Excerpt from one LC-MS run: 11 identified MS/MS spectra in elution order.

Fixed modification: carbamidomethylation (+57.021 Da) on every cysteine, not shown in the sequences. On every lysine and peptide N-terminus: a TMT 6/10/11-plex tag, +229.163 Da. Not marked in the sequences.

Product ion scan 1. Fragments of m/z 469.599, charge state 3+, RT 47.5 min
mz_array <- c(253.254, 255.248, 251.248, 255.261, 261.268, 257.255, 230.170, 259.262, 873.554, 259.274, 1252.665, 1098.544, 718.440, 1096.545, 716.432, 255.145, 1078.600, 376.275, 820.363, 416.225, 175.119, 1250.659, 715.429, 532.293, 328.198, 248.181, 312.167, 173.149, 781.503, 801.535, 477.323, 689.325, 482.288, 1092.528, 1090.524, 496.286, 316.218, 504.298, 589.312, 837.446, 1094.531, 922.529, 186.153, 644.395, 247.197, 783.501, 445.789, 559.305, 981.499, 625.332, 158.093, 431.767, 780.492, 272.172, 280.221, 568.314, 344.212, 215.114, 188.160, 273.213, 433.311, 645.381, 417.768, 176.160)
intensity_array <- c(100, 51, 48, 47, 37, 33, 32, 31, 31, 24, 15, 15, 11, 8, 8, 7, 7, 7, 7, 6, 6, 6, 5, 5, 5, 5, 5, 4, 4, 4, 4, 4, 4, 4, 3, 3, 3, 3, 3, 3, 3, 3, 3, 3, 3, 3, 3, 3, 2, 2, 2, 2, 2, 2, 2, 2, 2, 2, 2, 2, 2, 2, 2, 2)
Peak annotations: 175.119 y1 | 272.172 y2 | 416.225 y4 | 689.325 y7 | 820.363 y8 | 431.767 b4^2 | 496.286 b5^2 | 1078.600 b6 | 568.314 b7^2 | 158.093 y1-NH3 | 255.145 y2-NH3 | 312.167 y3-NH3 | 559.305 b7-H2O^2 | 230.170 whole tag
Top hit: KMGSESGPR
How sure: 0.90
Neutral mass: 1405.775 Da

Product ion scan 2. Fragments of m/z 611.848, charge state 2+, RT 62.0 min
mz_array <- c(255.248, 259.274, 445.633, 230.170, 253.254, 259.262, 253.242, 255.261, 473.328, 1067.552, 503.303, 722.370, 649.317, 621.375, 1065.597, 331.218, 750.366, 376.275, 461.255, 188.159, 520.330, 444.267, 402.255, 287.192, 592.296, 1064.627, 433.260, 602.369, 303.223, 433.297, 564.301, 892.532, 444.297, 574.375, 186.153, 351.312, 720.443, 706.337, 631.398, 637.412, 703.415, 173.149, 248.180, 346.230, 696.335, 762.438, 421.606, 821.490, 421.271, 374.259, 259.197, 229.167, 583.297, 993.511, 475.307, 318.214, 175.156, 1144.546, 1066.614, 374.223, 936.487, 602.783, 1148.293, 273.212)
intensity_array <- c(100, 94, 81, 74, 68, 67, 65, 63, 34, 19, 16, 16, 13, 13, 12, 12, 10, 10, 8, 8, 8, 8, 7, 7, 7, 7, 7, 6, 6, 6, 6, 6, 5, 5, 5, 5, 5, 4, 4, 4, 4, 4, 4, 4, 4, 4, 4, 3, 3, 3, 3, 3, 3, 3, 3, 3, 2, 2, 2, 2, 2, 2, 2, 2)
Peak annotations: 376.275 y1 | 473.328 y2 | 574.375 y3 | 631.398 y4 | 762.438 y5 | 287.192 b1 | 374.223 b2 | 461.255 b3 | 592.296 b4 | 649.317 b5 | 750.366 b6 | 259.197 a1 | 346.230 a2 | 433.260 a3 | 564.301 a4 | 722.370 a6 | 230.170 whole tag
Top hit: GSSMGTPK
How sure: 0.90
Neutral mass: 1221.681 Da
Further peaks fit a co-eluting peptide: TATVTSGK/2 at m/z 611.87, with 402.255 b2 | 433.297 y2 | 503.303 b3 | 520.330 y3 | 602.369 b4 | 621.375 y4 | 703.415 b5 | 720.443 y5 | 821.490 y6 | 892.532 y7

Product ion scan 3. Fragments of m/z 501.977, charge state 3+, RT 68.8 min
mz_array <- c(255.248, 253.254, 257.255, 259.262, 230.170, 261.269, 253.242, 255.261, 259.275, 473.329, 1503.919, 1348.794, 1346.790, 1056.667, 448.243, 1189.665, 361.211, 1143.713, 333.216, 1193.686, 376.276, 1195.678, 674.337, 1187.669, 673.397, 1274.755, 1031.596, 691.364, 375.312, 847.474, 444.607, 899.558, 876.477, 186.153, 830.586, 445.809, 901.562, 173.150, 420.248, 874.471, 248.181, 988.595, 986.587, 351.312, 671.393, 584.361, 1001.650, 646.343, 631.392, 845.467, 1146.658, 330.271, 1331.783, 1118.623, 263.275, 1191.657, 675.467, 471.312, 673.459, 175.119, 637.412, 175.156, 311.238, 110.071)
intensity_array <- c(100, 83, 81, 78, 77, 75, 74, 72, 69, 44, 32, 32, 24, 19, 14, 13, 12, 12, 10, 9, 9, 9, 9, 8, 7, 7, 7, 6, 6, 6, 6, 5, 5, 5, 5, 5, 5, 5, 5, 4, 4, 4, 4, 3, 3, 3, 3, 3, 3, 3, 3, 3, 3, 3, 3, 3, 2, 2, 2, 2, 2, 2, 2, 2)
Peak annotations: 376.276 y1 | 473.329 y2 | 830.586 y3 | 1143.713 y6 | 361.211 b1 | 448.243 b2 | 674.337 b4 | 1031.596 b5 | 471.312 y4-H2O^2 | 333.216 a1 | 420.248 a2 | 646.343 a4 | 1503.919 p | 230.170 whole tag
Top hit: MSPEKPK
How sure: 0.90
Neutral mass: 1502.909 Da

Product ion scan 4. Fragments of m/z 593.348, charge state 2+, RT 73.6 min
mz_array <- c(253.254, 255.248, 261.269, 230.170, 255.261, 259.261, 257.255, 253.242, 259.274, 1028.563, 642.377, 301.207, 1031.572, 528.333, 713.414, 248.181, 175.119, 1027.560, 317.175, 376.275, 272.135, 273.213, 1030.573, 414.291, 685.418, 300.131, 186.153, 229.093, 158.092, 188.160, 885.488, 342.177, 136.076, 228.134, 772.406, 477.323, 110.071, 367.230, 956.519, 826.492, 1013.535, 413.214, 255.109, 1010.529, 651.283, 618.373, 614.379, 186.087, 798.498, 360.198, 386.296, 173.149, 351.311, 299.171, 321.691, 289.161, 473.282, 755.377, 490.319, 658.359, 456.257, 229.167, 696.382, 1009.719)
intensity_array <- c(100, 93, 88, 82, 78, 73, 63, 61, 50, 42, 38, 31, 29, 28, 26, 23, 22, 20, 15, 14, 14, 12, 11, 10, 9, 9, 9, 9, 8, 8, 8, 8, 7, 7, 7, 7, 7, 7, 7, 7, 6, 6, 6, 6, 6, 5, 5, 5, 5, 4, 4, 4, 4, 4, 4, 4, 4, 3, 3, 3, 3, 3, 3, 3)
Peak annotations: 175.119 y1 | 289.161 y2 | 360.198 y3 | 473.282 y4 | 658.359 y6 | 772.406 y7 | 885.488 y8 | 301.207 b1 | 414.291 b2 | 528.333 b3 | 642.377 b4 | 713.414 b5 | 826.492 b6 | 158.092 y1-NH3 | 272.135 y2-NH3 | 456.257 y4-NH3 | 755.377 y7-NH3 | 696.382 b5-NH3 | 273.213 a1 | 386.296 a2 | 614.379 a4 | 685.418 a5 | 798.498 a6 | 230.170 whole tag
Top hit: AINNALANR
How sure: 0.99
Neutral mass: 1184.681 Da

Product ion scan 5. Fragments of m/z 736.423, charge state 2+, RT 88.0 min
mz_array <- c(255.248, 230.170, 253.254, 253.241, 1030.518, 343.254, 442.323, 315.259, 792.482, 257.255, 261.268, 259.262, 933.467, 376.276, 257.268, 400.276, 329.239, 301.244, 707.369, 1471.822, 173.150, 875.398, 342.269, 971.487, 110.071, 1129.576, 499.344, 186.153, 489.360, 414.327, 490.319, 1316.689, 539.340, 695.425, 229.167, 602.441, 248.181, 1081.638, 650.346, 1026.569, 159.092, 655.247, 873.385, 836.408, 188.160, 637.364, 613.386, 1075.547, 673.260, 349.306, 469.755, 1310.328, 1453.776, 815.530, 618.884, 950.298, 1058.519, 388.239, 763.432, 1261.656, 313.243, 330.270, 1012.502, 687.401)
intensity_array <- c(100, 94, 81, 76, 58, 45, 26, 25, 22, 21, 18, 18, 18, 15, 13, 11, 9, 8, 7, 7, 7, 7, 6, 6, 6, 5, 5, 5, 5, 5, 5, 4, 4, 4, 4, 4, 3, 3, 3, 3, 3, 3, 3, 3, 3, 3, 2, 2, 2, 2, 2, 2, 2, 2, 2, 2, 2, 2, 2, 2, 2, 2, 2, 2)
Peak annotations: 376.276 y1 | 490.319 y2 | 650.346 y3 | 707.369 y4 | 836.408 y5 | 933.467 y6 | 1030.518 y7 | 343.254 b1 | 442.323 b2 | 1012.502 y7-H2O | 315.259 a1 | 414.327 a2 | 655.247 internal PPEGCN | 230.170 whole tag
Top hit: IVPPEGCNK
How sure: 0.99
Neutral mass: 1470.831 Da

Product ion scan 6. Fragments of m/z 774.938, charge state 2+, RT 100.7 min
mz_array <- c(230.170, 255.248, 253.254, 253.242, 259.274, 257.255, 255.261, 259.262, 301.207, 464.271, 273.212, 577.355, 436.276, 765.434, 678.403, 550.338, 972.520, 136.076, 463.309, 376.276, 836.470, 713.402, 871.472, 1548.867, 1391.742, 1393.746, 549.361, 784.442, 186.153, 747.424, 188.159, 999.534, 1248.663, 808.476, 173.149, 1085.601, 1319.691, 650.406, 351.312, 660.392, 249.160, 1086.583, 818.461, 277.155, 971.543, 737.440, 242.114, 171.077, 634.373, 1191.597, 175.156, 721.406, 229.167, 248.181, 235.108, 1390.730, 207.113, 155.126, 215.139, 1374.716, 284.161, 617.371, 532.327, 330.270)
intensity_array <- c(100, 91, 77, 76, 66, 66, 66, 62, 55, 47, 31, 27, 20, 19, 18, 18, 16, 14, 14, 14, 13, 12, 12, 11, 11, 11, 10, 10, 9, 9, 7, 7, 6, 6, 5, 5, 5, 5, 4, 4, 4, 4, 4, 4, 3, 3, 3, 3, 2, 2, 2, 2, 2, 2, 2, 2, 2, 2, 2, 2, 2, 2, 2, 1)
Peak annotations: 376.276 y1 | 463.309 y2 | 550.338 y3 | 713.402 y4 | 784.442 y5 | 871.472 y6 | 972.520 y7 | 1085.601 y8 | 1248.663 y9 | 301.207 b1 | 464.271 b2 | 577.355 b3 | 678.403 b4 | 765.434 b5 | 836.470 b6 | 999.534 b7 | 532.327 y3-H2O | 660.392 b4-H2O | 747.424 b5-H2O | 818.461 b6-H2O | 273.212 a1 | 436.276 a2 | 549.361 a3 | 650.406 a4 | 737.440 a5 | 808.476 a6 | 971.543 a7 | 1548.867 p | 136.076 immonium Y | 230.170 whole tag
Top hit: AYLTSAYSSK
How sure: 0.99
Neutral mass: 1547.861 Da

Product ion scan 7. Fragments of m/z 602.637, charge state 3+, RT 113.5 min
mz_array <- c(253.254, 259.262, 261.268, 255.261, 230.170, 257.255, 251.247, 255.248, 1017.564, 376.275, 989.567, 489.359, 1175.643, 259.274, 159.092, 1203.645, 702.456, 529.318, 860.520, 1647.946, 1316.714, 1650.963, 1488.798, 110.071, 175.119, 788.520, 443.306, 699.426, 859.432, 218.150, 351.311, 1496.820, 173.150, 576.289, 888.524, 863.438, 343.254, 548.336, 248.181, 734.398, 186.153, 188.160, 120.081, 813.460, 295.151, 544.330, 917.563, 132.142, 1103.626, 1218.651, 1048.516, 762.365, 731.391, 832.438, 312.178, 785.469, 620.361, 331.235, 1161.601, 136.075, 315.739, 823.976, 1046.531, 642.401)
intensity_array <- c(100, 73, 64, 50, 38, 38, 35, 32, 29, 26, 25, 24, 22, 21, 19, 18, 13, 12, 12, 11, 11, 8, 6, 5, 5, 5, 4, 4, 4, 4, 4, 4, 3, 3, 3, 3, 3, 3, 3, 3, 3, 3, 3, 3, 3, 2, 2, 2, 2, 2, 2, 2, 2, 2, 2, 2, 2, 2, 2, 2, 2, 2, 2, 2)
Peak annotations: 175.119 y1 | 312.178 y2 | 576.289 y4 | 762.365 y5 | 343.254 b1 | 529.318 b3 | 642.401 b4 | 699.426 b5 | 813.460 b6 | 295.151 y2-NH3 | 785.469 a6 | 110.071 immonium H | 136.075 immonium Y | 159.092 immonium W | 230.170 whole tag
Top hit: IADLGNACWTYHR
How sure: 0.90
Neutral mass: 1804.889 Da

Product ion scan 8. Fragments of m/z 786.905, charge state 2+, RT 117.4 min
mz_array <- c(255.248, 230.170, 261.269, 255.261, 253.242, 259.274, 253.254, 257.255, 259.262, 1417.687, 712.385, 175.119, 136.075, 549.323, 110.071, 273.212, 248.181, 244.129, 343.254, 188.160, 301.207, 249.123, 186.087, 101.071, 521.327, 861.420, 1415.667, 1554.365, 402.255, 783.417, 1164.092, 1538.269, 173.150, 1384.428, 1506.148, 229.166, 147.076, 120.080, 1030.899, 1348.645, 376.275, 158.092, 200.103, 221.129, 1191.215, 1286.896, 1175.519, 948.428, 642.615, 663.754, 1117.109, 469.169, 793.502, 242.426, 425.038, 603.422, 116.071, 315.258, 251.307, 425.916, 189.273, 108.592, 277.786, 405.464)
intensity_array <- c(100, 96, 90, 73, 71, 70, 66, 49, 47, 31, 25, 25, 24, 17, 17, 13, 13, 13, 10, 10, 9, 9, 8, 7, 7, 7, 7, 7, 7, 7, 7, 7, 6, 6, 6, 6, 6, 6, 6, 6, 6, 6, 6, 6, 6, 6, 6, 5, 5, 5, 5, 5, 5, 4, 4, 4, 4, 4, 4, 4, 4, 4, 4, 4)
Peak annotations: 175.119 y1 | 861.420 y7 | 301.207 b1 | 402.255 b2 | 549.323 b3 | 712.385 b4 | 783.417 b5 | 158.092 y1-NH3 | 273.212 a1 | 521.327 a3 | 101.071 immonium Q | 120.080 immonium F | 136.075 immonium Y | 230.170 whole tag
Top hit: ATFYAQMNLER
How sure: 0.90
Neutral mass: 1571.795 Da

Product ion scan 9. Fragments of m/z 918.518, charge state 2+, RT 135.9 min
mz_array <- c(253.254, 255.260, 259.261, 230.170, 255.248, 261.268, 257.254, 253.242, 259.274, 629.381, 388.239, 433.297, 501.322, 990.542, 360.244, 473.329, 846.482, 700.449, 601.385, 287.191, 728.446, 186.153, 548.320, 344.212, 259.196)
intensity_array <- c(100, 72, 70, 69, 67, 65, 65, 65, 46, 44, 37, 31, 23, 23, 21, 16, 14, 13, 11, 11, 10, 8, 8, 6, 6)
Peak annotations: 433.297 y2 | 548.320 y3 | 846.482 y6 | 287.191 b1 | 388.239 b2 | 501.322 b3 | 629.381 b4 | 728.446 b5 | 990.542 b7 | 259.196 a1 | 360.244 a2 | 473.329 a3 | 601.385 a4 | 700.449 a5 | 230.170 whole tag
Top hit: GTIQVFDLGQDGK
How sure: 0.99
Neutral mass: 1835.021 Da

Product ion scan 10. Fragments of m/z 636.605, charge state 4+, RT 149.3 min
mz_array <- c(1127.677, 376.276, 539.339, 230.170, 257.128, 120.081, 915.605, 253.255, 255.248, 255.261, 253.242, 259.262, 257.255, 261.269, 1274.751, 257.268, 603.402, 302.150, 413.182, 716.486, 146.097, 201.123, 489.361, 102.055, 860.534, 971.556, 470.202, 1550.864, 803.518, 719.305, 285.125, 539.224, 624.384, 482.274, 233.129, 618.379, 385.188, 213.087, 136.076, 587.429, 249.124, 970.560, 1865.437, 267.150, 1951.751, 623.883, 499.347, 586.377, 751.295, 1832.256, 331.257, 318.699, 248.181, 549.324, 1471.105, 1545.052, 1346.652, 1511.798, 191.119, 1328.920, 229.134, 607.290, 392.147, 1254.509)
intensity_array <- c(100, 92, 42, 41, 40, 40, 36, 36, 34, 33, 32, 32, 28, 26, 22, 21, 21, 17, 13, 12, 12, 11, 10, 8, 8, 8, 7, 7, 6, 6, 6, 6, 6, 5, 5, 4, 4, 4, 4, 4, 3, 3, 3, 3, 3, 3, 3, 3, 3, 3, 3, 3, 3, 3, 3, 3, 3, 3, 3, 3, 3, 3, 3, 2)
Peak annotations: 376.276 y1 | 539.339 y2 | 318.699 y3^2 | 587.429 b1 | 915.605 b4 | 1127.677 b6 | 1274.751 b7 | 1550.864 b9 | 618.379 y3-H2O | 392.147 internal FED | 751.295 internal PDFFED | 102.055 immonium E | 120.081 immonium F | 136.076 immonium Y | 230.170 whole tag
Top hit: KITNPDFFEDLEPYK
How sure: 0.99
Neutral mass: 2542.391 Da

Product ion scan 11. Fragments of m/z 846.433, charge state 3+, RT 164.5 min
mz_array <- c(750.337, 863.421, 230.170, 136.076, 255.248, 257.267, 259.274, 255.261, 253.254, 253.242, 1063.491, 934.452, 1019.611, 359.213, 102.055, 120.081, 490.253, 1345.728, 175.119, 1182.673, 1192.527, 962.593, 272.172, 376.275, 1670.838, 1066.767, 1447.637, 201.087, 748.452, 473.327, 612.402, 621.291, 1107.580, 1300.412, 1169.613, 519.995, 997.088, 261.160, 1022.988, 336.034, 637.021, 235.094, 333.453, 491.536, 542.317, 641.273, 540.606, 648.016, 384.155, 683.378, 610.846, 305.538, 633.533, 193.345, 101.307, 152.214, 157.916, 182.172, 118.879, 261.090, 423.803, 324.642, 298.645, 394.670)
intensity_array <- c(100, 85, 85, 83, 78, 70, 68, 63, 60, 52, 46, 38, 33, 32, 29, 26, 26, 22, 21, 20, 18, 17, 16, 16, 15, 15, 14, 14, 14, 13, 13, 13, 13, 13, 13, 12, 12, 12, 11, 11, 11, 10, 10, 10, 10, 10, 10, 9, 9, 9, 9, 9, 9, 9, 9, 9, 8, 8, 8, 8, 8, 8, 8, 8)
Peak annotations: 175.119 y1 | 272.172 y2 | 962.593 y6 | 1019.611 y7 | 1182.673 y8 | 1345.728 y9 | 359.213 b1 | 490.253 b2 | 621.291 b3 | 750.337 b4 | 863.421 b5 | 934.452 b6 | 1063.491 b7 | 1192.527 b8 | 612.402 y3-NH3 | 384.155 internal YYG | 102.055 immonium E | 136.076 immonium Y | 230.170 whole tag
Top hit: EMMELAEEYYGYAVKPR
How sure: 0.99
Neutral mass: 2536.277 Da

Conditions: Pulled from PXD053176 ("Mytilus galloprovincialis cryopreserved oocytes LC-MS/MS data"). Sample: Mytilus galloprovincialis. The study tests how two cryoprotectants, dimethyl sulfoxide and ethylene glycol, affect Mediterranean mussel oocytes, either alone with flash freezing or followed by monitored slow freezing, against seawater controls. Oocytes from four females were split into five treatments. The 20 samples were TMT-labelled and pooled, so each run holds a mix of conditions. Digest: trypsin. Mass spectrometer: LTQ Orbitrap Elite.